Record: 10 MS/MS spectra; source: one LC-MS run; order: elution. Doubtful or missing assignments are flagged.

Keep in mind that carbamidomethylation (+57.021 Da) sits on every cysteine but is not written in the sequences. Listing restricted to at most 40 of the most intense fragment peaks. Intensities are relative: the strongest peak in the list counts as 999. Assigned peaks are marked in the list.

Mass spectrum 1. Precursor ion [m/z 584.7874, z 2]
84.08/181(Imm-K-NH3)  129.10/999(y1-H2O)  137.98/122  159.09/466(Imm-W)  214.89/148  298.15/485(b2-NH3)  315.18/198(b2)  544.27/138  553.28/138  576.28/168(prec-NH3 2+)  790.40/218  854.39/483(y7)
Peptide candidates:
  WKTM(+15.99)SDKEK: 60%
  something unlisted: 40%

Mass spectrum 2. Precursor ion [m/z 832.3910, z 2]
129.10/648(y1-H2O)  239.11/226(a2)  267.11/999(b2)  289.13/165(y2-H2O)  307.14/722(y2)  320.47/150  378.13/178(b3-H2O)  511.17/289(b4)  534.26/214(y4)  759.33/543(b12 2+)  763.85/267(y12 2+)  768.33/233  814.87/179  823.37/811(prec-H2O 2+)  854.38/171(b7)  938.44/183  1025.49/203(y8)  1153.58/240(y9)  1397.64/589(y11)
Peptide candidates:
  HEEDKSKFENLCK: 99%

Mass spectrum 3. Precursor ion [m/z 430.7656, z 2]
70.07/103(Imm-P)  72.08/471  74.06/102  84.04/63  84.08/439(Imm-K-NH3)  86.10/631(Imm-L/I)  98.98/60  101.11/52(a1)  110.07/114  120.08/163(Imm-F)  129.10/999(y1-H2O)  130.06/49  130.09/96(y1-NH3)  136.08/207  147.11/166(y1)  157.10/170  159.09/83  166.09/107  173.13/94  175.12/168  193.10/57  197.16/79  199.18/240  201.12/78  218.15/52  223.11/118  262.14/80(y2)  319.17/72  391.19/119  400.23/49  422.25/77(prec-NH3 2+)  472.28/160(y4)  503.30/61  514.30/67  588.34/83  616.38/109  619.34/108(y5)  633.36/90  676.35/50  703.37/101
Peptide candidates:
  KIFPIDK: 99%

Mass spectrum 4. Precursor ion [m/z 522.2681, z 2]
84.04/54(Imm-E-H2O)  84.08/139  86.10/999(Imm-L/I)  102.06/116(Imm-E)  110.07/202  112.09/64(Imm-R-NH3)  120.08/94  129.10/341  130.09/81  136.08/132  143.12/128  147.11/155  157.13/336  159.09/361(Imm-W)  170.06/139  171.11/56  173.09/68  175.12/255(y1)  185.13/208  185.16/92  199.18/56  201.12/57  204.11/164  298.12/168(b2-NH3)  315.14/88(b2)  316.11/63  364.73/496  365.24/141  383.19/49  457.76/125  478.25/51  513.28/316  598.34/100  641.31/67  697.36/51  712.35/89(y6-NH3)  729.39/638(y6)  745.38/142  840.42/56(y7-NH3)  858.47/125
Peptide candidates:
  WQPSEQLR: 90%

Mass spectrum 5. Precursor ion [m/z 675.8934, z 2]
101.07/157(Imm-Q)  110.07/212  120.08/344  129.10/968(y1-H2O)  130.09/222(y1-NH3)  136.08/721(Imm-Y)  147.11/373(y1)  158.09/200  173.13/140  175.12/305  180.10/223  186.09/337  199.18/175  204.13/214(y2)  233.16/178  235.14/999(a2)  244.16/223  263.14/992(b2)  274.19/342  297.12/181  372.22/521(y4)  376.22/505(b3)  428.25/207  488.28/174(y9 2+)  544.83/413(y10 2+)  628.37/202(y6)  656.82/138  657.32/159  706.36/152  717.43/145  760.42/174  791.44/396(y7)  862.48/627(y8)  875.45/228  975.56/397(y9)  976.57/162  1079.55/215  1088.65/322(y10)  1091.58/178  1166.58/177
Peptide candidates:
  YVLLAYKQPAGK: 99%

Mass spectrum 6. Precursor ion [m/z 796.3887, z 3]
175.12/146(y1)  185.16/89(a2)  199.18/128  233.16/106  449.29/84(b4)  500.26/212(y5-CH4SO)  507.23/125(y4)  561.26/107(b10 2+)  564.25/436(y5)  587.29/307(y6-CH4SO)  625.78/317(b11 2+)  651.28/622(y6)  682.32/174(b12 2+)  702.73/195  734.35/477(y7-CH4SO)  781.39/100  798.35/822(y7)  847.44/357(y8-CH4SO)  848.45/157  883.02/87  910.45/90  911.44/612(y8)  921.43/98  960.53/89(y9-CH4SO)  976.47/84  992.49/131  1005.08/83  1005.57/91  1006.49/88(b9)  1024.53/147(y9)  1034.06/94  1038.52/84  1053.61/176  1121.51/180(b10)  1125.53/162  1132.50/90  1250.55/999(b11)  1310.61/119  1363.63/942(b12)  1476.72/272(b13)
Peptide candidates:
  IVVHPTEDDDELILFSGGM(+15.99)QR: 99%

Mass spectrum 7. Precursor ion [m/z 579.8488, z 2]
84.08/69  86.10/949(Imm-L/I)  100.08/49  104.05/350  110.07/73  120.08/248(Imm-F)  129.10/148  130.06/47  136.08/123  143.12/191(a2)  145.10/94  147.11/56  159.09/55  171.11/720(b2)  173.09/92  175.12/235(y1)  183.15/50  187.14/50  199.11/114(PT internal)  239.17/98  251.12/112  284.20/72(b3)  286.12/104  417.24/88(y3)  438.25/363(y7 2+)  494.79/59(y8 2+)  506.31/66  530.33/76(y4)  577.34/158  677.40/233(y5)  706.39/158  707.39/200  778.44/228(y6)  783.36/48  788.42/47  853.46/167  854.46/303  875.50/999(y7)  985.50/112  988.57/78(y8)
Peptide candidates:
  VALPTFILER: 99%
Apparently also in the isolation window: ATMFEAFLAR/2 at m/z 578.79, with b2 at 173.09, y4 at 506.31, y5 at 577.34, y6 at 706.39, y7 at 853.46

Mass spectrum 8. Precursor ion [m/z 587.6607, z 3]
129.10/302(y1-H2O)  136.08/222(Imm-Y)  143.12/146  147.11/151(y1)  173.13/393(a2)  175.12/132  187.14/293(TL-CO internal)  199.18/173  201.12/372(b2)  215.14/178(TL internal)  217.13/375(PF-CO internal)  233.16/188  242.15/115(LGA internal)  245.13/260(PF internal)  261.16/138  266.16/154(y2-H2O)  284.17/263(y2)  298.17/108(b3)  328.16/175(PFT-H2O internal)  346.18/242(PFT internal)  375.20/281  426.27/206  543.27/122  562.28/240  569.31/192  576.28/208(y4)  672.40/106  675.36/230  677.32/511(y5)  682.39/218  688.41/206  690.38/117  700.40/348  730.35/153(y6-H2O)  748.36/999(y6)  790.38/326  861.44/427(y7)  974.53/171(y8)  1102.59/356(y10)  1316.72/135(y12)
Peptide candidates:
  LSPFTLGALIATYEHK: 90%
Apparently also in the isolation window: TGDGVLIAEIDLNLCR/3 at m/z 586.97, with y1 at 175.12, b6 at 543.27, y4 at 562.28, y5 at 675.36, y6 at 790.38

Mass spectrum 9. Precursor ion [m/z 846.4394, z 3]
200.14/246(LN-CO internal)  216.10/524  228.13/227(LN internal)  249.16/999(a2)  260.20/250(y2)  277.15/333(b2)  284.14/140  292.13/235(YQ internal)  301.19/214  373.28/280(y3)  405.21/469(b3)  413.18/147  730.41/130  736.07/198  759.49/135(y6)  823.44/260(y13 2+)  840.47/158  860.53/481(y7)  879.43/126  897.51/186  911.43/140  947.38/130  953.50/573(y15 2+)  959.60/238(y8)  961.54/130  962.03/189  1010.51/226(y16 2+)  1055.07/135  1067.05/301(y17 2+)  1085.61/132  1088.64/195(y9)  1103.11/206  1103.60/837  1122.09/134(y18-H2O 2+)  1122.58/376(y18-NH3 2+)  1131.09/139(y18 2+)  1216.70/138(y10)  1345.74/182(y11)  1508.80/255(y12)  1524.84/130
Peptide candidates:
  LYQLNPYHYEQEVTCLILLK: 99%

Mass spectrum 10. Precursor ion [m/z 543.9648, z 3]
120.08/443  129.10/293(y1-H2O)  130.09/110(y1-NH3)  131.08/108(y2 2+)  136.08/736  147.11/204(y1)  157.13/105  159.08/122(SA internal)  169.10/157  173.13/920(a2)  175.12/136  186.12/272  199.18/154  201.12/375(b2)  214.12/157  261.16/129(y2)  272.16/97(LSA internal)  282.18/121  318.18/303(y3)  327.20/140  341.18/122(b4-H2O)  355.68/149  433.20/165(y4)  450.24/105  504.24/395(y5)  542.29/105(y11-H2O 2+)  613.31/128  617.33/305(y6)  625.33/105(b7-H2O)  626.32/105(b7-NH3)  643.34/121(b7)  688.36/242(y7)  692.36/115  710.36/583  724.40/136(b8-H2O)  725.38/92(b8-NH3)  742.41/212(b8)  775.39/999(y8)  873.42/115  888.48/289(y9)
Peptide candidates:
  SLSALGNVISALADGNK: 99%
Apparently also in the isolation window: NVIFPAIYPYFQR/3 at m/z 543.29, with y1 at 175.12, b2 at 214.12, b3 at 327.20, y4 at 613.31, y5 at 710.36, y6 at 873.42

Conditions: Taxonomy: Nasonia vitripennis. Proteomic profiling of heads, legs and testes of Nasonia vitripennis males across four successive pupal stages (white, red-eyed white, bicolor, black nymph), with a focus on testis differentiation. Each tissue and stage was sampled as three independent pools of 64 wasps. Tissues crushed in liquid nitrogen, lysed in PBS with 0.1% SDS and protease inhibitors; 15 µg short-run SDS-PAGE, single band in-gel reduced, alkylated, trypsin-digested; label-free nanoLC-MS/MS on Q Exactive HF. Peptides were generated by digestion with trypsin. Instrument | Q Exactive HF.